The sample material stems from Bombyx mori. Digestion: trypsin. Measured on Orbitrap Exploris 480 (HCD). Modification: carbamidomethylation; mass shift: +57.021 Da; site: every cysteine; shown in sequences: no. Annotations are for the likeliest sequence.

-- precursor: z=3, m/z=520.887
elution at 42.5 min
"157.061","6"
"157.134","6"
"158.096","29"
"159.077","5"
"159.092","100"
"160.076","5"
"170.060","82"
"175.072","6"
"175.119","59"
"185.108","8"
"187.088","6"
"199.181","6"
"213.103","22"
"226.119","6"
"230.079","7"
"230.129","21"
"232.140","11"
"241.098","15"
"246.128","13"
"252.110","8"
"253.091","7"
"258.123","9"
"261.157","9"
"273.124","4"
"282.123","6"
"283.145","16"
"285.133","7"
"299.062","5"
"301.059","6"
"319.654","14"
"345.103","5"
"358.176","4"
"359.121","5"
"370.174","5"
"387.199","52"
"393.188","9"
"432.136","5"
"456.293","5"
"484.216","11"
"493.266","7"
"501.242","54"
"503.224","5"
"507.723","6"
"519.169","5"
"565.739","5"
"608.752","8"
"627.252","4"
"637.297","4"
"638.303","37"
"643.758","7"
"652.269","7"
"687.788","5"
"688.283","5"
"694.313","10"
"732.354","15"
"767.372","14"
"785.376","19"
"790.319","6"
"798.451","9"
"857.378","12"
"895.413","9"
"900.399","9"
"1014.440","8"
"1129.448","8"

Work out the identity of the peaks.
- y1, 175.119
- y3, 387.199
- y4, 501.242
- y5, 638.303
- y5++, 319.654
- y6, 785.376
- y6++, 393.188
- y7, 900.399
- y8, 1014.440
- y8++, 507.723
- y10++, 608.752
- y11++, 652.269
- y12++, 687.788
- b2, 258.123
- y3-NH3, 370.174
- y4-NH3, 484.216
- y11-NH3++, 643.758
- b11-H2O++, 627.252
- a2, 230.129
- int. SS-H2O, 157.061
- int. AS, 159.077
- int. SS, 175.072
- int. DN, 230.079
- int. HN, 252.110
- int. FH, 285.133
- int. DND, 345.103
- int. SDND, 432.136
- imm. W, 159.092
- y12++ isotope, 688.283

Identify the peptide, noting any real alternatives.
WASSDNDFHNPDR (confidence 99%)

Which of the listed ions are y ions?
y1, y3, y4, y5, y6, y7, y8, y10, y11 and y12.

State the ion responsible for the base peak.
The peak at m/z 159.092 is assigned to imm. W, which represents the immonium ion of tryptophan.

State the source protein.
SCP-related protein (733073, Q152R4), residues 74 to 86.